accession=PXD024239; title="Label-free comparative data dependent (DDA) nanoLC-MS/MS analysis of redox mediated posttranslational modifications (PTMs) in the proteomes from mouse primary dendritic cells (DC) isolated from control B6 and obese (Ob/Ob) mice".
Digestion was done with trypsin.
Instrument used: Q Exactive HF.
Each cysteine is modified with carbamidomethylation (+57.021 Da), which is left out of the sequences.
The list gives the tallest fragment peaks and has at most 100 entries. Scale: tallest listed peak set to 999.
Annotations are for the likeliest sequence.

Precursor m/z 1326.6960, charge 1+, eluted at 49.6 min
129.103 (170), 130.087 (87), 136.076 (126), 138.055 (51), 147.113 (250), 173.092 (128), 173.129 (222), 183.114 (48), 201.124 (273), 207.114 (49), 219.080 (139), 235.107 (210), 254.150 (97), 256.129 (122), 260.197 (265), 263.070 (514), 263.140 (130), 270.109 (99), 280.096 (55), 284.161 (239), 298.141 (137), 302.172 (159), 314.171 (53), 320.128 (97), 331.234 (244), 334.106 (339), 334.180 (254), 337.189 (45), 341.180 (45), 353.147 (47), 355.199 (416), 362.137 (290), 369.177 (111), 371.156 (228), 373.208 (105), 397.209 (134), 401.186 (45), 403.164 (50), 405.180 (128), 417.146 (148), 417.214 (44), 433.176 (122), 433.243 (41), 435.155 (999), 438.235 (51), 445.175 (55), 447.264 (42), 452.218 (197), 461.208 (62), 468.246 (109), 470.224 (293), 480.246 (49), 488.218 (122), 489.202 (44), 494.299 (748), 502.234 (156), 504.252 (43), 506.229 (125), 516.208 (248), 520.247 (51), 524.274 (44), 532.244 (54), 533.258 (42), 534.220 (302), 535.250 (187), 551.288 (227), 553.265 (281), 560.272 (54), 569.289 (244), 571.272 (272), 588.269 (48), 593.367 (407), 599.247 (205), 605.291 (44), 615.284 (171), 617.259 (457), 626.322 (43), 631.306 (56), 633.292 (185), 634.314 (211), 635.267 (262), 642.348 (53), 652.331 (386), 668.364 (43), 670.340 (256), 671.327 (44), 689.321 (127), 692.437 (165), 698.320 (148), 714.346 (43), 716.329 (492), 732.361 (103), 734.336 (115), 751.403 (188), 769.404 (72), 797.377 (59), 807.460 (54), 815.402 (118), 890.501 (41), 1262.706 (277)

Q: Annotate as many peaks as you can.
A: 147.113 is y(1); 260.197 is y(2); 331.234 is y(3); 494.299 is y(4); 593.367 is y(5); 692.437 is y(6); 807.460 is y(7); 201.124 is b(2); 302.172 is b(3); 373.208 is b(4); 520.247 is b(5); 635.267 is b(6); 734.336 is b(7); 129.103 is y(1)-18; 890.501 is y(8)-64; 571.272 is b(6)-64; 617.259 is b(6)-18; 670.340 is b(7)-64; 716.329 is b(7)-18; 815.402 is b(8)-18; 173.129 is a(2); 1262.706 is precursor-64; 314.171 is int(DVV); 320.128 is int(TAM(ox)); 334.106 is int(AM(ox)D); 362.137 is int(M(ox)DV); 433.176 is int(AM(ox)DV); 433.243 is int(VVYA); 435.155 is int(TAM(ox)D); 447.264 is int(VYAL); 461.208 is int(M(ox)DVV); 136.076 is imm Y

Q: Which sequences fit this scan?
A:
1. TVTAM(ox)DVVYALK | 0.99

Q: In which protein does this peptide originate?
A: Histone H4 (H4c1, P62806), residues 81 to 92; it is shared, with other genes numbering 1.

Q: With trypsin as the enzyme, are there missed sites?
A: Missed sites: 0.

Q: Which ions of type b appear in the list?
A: b2, b3, b4, b5, b6 and b7.